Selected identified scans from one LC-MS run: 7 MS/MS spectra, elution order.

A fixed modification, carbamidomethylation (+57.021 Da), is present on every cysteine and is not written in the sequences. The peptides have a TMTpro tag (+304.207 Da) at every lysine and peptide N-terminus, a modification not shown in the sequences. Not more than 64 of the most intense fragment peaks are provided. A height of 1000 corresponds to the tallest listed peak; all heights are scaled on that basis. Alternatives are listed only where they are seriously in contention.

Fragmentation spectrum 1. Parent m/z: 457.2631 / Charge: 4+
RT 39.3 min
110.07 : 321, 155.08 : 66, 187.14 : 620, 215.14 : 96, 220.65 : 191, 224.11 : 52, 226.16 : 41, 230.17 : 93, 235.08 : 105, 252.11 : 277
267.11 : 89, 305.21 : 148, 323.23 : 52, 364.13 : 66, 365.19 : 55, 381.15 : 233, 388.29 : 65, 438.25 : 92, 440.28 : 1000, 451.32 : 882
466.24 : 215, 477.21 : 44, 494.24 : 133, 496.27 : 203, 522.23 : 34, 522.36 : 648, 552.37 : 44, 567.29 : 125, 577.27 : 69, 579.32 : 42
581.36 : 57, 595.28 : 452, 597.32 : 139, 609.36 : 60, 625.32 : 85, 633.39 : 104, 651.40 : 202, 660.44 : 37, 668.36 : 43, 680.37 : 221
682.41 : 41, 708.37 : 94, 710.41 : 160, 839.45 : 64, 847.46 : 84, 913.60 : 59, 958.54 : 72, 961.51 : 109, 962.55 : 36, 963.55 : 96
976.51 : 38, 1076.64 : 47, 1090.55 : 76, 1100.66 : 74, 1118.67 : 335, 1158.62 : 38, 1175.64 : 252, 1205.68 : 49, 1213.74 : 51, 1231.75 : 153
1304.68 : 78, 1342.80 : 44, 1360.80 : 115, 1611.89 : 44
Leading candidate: TLNHEIYEAK
Confidence in the match: strong
Formula: C70[13C]14H134N16[15N]4O24; Calculated monoisotopic mass: 1825.0231 Da; Matched intensity: 33%; Backbone bonds with an ion: 4 of 9; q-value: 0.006; Residues whose order the peaks leave open: T1-N3, H4-Y7
Ions assigned: 451.32 is y1, 522.36 is y2, 110.07 is imm. H, 1175.64 is b7, 381.15 is int(NHE), 651.40 is y3, 305.21 is intact tag, 494.24 is int(LNHE), 633.39 is b3, 1304.68 is b8, 365.19 is int(LNH), 579.32 is b7-H2O²⁺, 226.16 is y1²⁺, 1158.62 is b7-NH3

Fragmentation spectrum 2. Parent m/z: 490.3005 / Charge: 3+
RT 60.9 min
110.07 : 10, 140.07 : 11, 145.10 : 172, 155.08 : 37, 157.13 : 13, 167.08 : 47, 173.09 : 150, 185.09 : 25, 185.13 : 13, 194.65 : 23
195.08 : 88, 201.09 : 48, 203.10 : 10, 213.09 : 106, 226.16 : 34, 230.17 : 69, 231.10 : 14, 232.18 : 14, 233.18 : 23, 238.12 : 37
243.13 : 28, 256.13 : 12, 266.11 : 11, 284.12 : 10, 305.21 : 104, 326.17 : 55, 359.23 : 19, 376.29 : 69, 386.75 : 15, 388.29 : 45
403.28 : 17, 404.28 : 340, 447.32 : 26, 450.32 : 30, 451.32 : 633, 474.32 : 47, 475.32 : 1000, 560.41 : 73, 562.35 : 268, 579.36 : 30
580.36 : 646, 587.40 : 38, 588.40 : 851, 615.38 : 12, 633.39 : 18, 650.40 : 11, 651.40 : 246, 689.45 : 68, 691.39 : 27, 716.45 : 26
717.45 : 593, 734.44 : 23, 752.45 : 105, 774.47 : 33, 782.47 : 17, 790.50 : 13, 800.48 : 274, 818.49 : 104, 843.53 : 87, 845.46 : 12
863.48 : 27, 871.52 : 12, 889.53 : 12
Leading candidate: VALETAEK
Confidence in the match: very strong
Formula: C53[13C]14H115N11[15N]4O20; Calculated monoisotopic mass: 1467.8794 Da; Matched intensity: 87%; Backbone bonds with an ion: 7 of 7; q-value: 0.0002; Residues whose order the peaks leave open: none
Ions assigned: 475.32 is b2, 588.40 is b3, 580.36 is y2, 451.32 is y1, 717.45 is b4, 404.28 is b1, 800.48 is b5-H2O, 562.35 is y2-H2O, 651.40 is y3, 145.10 is int(TA-CO), 173.09 is int(TA), 213.09 is int(ET-H2O), 752.45 is y4, 305.21 is intact tag, 818.49 is b5, 560.41 is a3, 376.29 is a1, 689.45 is a4, 201.09 is int(AE), 155.08 is int(TA-H2O), 226.16 is y1²⁺, 243.13 is int(LE), 863.48 is y5-H2O, 447.32 is a2, 734.44 is y4-H2O, 633.39 is y3-H2O, 231.10 is int(ET), 157.13 is int(AL-CO), 185.13 is int(AL), 790.50 is a5, 871.52 is b6-H2O, 889.53 is b6, 203.10 is int(ET-CO)

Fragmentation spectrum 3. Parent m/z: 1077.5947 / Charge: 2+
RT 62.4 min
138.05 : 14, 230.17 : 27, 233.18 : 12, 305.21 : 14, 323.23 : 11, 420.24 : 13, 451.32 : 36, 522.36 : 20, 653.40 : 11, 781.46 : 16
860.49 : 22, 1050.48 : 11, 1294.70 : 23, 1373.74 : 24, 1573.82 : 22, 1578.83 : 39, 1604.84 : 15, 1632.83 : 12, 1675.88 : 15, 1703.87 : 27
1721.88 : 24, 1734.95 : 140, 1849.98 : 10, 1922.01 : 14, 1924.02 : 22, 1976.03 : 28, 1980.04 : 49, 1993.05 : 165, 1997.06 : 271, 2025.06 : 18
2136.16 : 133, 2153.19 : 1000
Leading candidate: DNGIRPSSLEQMAK
Confidence in the match: strong
Formula: C79[13C]14H158N22[15N]4O29S; Calculated monoisotopic mass: 2153.1760 Da; Matched intensity: 17%; Backbone bonds with an ion: 6 of 13; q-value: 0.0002; Residues whose order the peaks leave open: N2-R5, P6-E10
Ions assigned: 1734.95 is y13, 451.32 is y1, 1703.87 is b13, 1373.74 is b10, 1294.70 is y9, 860.49 is b5, 522.36 is y2, 781.46 is y4, 1604.84 is a12, 1675.88 is a13, 305.21 is intact tag, 420.24 is b1, 1632.83 is b12, 653.40 is y3

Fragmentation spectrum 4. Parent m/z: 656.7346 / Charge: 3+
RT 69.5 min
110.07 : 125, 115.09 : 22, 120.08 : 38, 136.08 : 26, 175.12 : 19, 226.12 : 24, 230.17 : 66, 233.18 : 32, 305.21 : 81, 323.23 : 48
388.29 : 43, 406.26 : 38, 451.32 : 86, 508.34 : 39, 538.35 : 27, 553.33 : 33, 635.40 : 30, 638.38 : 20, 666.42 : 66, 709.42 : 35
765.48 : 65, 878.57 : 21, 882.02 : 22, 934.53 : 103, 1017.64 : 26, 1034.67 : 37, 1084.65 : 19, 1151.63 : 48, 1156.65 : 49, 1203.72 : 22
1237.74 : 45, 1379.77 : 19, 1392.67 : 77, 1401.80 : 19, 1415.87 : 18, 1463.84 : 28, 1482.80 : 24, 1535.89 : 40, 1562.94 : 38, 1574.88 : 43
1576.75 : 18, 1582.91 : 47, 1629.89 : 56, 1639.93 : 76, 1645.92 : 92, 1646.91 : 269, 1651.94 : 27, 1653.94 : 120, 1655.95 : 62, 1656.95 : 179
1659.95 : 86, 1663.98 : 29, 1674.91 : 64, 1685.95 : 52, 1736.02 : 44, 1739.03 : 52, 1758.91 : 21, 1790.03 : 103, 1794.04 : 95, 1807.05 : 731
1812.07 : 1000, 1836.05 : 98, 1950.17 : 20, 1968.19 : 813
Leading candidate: TFLVLRPQSNGK
Confidence in the match: strong
Formula: C77[13C]14H152N20[15N]4O23; Calculated monoisotopic mass: 1967.1813 Da; Matched intensity: 27%; Backbone bonds with an ion: 9 of 11; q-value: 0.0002; Residues whose order the peaks leave open: P7-Q8, S9-N10
Ions assigned: 1968.19 is parent, 934.53 is y6, 451.32 is y1, 305.21 is intact tag, 666.42 is b3, 765.48 is b4, 508.34 is y2, 120.08 is imm. F, 406.26 is b1, 1562.94 is y11, 1034.67 is b6, 709.42 is y4, 553.33 is b2, 1017.64 is b6-NH3, 1203.72 is y8, 878.57 is b5, 1415.87 is y10

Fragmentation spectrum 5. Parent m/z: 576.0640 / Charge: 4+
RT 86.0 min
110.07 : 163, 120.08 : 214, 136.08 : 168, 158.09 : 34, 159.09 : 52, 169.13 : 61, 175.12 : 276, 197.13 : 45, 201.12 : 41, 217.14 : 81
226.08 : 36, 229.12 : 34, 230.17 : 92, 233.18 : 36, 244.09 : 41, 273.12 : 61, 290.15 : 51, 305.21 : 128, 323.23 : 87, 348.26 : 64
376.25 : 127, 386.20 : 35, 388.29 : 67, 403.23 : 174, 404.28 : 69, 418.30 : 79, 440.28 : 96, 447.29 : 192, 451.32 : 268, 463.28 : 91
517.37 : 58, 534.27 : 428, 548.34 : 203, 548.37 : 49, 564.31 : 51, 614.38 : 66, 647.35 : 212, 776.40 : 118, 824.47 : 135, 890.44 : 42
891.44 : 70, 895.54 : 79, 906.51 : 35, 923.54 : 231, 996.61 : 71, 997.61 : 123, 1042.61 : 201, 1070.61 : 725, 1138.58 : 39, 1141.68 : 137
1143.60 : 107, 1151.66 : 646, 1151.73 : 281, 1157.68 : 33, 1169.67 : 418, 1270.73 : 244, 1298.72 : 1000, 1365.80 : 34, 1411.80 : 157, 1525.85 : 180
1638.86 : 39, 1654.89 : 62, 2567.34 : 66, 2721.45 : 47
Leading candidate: RPHEVFVELNELMLDR
Confidence in the match: very strong
Formula: C96[13C]7H166N26[15N]2O29S; Calculated monoisotopic mass: 2300.2272 Da; Matched intensity: 68%; Backbone bonds with an ion: 12 of 15; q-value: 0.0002; Residues whose order the peaks leave open: R1-E4
Ions assigned: 1298.72 is b8, 1070.61 is b6, 1151.66 is b7-H2O, 534.27 is y4, 1169.67 is b7, 175.12 is y1, 1270.73 is a8, 923.54 is b5, 120.08 is imm. F, 647.35 is y5, 1042.61 is a6, 1525.85 is b10, 403.23 is y3, 110.07 is imm. H, 1411.80 is b9, 1141.68 is a7, 824.47 is b4, 305.21 is intact tag, 776.40 is y6, 895.54 is a5, 1654.89 is b11, 273.12 is y2-NH3, 290.15 is y2, 890.44 is y7, 244.09 is int(NE), 201.12 is int(EV-CO), 226.08 is int(NE-H2O), 386.20 is y3-NH3, 906.51 is b5-NH3, 158.09 is y1-NH3, 229.12 is int(EV)

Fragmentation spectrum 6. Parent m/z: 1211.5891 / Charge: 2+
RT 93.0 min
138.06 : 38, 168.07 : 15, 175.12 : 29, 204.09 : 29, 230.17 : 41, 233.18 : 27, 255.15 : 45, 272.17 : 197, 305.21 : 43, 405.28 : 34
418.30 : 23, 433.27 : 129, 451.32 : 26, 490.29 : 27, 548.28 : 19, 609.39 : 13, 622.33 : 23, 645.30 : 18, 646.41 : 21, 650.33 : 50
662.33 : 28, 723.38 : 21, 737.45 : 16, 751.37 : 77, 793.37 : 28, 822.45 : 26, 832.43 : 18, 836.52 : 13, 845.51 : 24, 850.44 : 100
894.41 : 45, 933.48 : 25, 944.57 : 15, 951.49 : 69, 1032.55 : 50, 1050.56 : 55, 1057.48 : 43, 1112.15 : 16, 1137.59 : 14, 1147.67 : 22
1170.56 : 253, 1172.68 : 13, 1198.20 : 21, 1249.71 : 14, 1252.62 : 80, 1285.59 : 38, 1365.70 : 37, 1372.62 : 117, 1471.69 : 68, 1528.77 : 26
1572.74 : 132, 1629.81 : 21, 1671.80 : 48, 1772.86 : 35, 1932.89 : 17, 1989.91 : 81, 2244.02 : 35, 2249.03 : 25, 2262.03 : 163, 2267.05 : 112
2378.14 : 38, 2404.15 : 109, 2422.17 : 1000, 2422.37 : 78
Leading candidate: QGCTVTVSDLYTMNFEPR
Confidence in the match: very strong
Formula: C98[13C]7H165N25[15N]2O34S2; Calculated monoisotopic mass: 2421.1629 Da; Matched intensity: 77%; Backbone bonds with an ion: 16 of 17; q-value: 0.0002; Residues whose order the peaks leave open: F15-E16
Ions assigned: 2422.17 is parent, 1170.56 is y9, 272.17 is y2, 1572.74 is y13, 433.27 is b1, 1372.62 is y11, 850.44 is b5, 1989.91 is y17, 1252.62 is b9, 751.37 is b4, 951.49 is b6, 1471.69 is y12, 1050.56 is b7, 650.33 is b3, 1032.55 is b7-H2O, 1671.80 is y14, 255.15 is y2-NH3, 894.41 is y7, 1057.48 is y8, 305.21 is intact tag, 1285.59 is y10, 1365.70 is b10, 1772.86 is y15, 405.28 is a1, 175.12 is y1, 662.33 is y5, 793.37 is y6, 490.29 is b2, 1528.77 is b11, 822.45 is a5, 933.48 is b6-H2O, 622.33 is a3, 1629.81 is b12, 723.38 is a4, 548.28 is y4, 832.43 is b5-H2O, 645.30 is y5-NH3, 1932.89 is y16, 1137.59 is b8

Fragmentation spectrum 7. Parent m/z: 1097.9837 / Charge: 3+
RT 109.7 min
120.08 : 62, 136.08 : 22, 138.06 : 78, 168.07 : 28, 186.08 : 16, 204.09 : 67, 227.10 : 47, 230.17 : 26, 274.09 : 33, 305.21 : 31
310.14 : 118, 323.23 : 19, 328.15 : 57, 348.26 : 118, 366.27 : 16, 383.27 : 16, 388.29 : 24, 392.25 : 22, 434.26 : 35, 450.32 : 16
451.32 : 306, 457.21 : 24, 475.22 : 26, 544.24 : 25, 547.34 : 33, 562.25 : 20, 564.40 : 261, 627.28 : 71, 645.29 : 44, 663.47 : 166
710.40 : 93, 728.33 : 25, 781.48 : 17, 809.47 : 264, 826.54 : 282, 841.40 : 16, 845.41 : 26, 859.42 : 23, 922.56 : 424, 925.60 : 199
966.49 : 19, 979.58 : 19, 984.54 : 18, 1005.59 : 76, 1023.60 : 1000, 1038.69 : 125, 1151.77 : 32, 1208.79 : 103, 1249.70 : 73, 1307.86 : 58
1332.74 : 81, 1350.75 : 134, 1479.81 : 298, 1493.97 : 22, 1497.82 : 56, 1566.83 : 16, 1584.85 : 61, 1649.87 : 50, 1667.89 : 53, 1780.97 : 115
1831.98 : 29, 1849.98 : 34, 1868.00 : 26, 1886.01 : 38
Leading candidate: EIYVITPETFSTISVVGLIVYVIK
Confidence in the match: very strong
Formula: C145[13C]14H257N27[15N]4O42; Calculated monoisotopic mass: 3290.9279 Da; Matched intensity: 85%; Backbone bonds with an ion: 21 of 23; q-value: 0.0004; Residues whose order the peaks leave open: P7-E8, T12-I13
Ions assigned: 1023.60 is b6, 922.56 is b5, 451.32 is y1, 1479.81 is b10-H2O, 826.54 is y4, 809.47 is b4, 564.40 is y2, 925.60 is y5, 663.47 is y3, 1350.75 is b9, 1038.69 is y6, 310.14 is int(TPE-H2O), 1780.97 is b13-H2O, 1208.79 is y8, 710.40 is b3, 1332.74 is b9-H2O, 1005.59 is b6-H2O, 1249.70 is b8, 120.08 is imm. F, 1584.85 is b11, 1307.86 is y9, 328.15 is int(TPE), 1497.82 is b10, 1667.89 is b12-H2O, 227.10 is int(PE), 1886.01 is b14, 434.26 is b1, 547.34 is b2, 1151.77 is y7, 305.21 is intact tag, 475.22 is int(PETF), 1868.00 is b14-H2O, 136.08 is imm. Y, 1493.97 is y11, 562.25 is int(PETFS), 781.48 is a4, 1566.83 is b11-H2O, 383.27 is int(VGLI)

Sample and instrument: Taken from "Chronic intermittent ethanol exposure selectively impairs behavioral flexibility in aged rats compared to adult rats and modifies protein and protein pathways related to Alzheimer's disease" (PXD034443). The material is from Rattus norvegicus. Sample conditions: material: hippocampus; time: young adult (8 weeks old at start); tmt mix: ethanol gavage and water gavage rats; fraction: 1. The protease used was trypsin. For these measurements the instrument was Q Exactive HF.